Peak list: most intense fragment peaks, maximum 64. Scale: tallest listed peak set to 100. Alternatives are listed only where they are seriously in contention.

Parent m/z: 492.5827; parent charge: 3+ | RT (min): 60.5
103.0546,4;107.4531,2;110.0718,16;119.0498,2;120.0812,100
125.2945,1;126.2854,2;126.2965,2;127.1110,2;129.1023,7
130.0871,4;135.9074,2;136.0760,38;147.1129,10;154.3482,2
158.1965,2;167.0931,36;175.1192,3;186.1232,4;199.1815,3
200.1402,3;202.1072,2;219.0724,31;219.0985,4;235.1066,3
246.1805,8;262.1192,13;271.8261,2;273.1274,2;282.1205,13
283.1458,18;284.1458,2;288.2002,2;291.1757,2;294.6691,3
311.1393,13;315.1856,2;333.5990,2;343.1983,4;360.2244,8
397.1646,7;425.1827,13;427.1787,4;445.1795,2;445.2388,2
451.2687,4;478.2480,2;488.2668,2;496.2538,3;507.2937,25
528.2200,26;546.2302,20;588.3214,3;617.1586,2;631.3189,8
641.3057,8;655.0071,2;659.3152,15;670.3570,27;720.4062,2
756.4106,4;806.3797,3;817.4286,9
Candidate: H(cam)SYTLFYFNVK
Estimated confidence: 0.55
Other possibilities: (cam)-HSYTLFYFNVK - 0.20
The site of the modification is ambiguous.
Precursor neutral mass: 1474.726 Da
Fragment annotation (top candidate): 147.11 = y1; 246.18 = y2; 360.22 = y3; 507.29 = y4; 670.36 = y5; 817.43 = y6; 282.12 = b2; 445.18 = b3; 546.23 = b4; 659.32 = b5; 806.38 = b6; 129.10 = y1-H2O; 130.09 = y1-NH3; 343.20 = y3-NH3; 528.22 = b4-H2O; 641.31 = b5-H2O; 167.09 = a1; 631.32 = a5; 262.12 = int. FN; 283.15 = int. FY-CO; 311.14 = int. FY; 425.18 = int. YFN; 110.07 = Imm-H; 120.08 = Imm-F; 136.08 = Imm-Y

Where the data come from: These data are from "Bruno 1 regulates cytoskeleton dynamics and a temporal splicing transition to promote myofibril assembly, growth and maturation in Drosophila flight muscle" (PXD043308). Sampled organism(s): Drosophila melanogaster. Experimental condition: material: flight muscle. Digestion enzyme: trypsin. Instrument = Q Exactive HF; fragmentation = HCD.